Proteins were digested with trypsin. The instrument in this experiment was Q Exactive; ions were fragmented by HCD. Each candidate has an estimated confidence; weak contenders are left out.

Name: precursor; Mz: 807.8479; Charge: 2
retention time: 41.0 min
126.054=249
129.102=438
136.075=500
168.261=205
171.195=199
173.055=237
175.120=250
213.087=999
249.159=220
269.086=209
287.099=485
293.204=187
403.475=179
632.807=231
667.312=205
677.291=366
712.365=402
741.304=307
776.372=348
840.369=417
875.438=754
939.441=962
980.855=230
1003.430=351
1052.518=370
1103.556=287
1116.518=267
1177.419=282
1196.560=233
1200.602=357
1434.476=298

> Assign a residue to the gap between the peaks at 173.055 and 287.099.
Observed difference: 114.044. Matching residue: asparagine (N). Residue mass: 114.043.

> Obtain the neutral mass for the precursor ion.
By the relation M = (m/z − 1.00728) × 2, M is 1613.681 Da.

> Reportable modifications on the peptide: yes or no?
Yes, namely oxidation on M9 and oxidation on M11.

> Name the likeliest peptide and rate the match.
DGNPDIYVM(ox)NM(ox)ASR
Posterior probability: 99%

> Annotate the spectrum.
136.075 → Y immonium
173.055 → b2
175.120 → y1
269.086 → b3-18
287.099 → b3
741.304 → y6
776.372 → y7-64
840.369 → y7
939.441 → y8-64
1003.430 → y8
1052.518 → y9-64
1116.518 → y9

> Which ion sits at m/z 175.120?
It is y1 at m/z 175.120: the last residue (R), charge 1+.

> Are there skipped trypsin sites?
No.